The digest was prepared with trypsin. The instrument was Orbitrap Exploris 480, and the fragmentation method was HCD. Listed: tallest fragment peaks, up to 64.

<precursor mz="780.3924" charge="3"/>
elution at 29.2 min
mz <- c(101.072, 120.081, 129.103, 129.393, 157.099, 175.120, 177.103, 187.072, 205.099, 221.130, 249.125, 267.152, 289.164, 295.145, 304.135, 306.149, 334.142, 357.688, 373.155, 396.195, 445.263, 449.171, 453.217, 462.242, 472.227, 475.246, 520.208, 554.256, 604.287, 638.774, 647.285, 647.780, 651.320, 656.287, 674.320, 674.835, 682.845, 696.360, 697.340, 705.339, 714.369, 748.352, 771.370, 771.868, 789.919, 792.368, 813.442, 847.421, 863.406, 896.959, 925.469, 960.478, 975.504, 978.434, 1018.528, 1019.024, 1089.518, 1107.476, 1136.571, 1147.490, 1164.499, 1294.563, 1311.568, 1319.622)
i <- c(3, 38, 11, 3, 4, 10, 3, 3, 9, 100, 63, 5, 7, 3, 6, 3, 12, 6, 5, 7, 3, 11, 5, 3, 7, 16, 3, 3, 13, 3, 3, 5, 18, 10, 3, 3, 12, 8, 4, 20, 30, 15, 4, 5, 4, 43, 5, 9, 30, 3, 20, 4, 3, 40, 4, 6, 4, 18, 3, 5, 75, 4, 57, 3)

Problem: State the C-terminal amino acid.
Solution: R, arginine.

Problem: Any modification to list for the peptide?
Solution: Yes, specifically oxidation on M3.

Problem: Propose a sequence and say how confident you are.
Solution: GVM(+15.99)SVGVDTLPPLPMDPGDRNR
Posterior probability: 0.99
Close rivals: none close

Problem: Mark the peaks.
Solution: 129.103 -> a(2)+ | 157.099 -> b(2)+ | 175.120 -> y(1)+ | 289.164 -> y(2)+ | 304.135 -> b(3)+ | 357.688 -> y(6)++ | 373.155 -> b(4)-H2O+ | 445.263 -> y(3)+ | 472.227 -> b(5)-H2O+ | 682.845 -> y(12)++ | 696.360 -> y(6)-H2O+ | 697.340 -> y(6)-NH3+ | 714.369 -> y(6)+ | 789.919 -> y(14)++ | 847.421 -> y(15)++ | 896.959 -> y(16)++ | 925.469 -> y(17)++ | 1018.528 -> y(19)++ | 1019.024 -> y(19)++ 13C
Probable co-eluting peptide: TFFGEDASTEWNR, 2+, precursor 780.35. Ions: 249.125 -> b(2)+ | 396.195 -> b(3)+ | 453.217 -> b(4)+ | 475.246 -> y(3)+ | 604.287 -> y(4)+ | 705.339 -> y(5)+ | 792.368 -> y(6)+ | 863.406 -> y(7)+ | 978.434 -> y(8)+ | 1107.476 -> y(9)+ | 1164.499 -> y(10)+ | 1311.568 -> y(11)+